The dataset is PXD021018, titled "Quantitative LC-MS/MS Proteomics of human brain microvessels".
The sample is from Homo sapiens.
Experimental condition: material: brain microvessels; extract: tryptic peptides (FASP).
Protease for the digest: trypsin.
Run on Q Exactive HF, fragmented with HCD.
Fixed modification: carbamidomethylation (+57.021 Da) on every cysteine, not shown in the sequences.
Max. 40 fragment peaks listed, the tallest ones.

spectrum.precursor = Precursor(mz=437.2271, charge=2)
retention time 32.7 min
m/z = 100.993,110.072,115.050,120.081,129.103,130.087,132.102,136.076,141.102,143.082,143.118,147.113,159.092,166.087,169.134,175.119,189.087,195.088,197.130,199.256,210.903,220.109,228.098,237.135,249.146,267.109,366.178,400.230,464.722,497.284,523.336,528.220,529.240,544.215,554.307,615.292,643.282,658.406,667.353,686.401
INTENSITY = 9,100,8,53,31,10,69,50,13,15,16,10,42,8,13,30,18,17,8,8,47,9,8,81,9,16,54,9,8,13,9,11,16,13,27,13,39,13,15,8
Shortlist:
1) VHEYNVL	95%
Mods: none
Monoisotopic mass: 872.4392 Da
Mass error: +0.5 ppm
Explained intensity: 48%
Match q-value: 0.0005
Species: Homo sapiens
Order taken from the database: V1-H2
Assignments: 110.07 [Imm-H]; 132.10 [y1]; 136.08 [Imm-Y]; 237.14 [b2]; 267.11 [internal HE]; 366.18 [b3]; 529.24 [b4]; 544.22 [internal HEYN]; 615.29 [a5]; 643.28 [b5]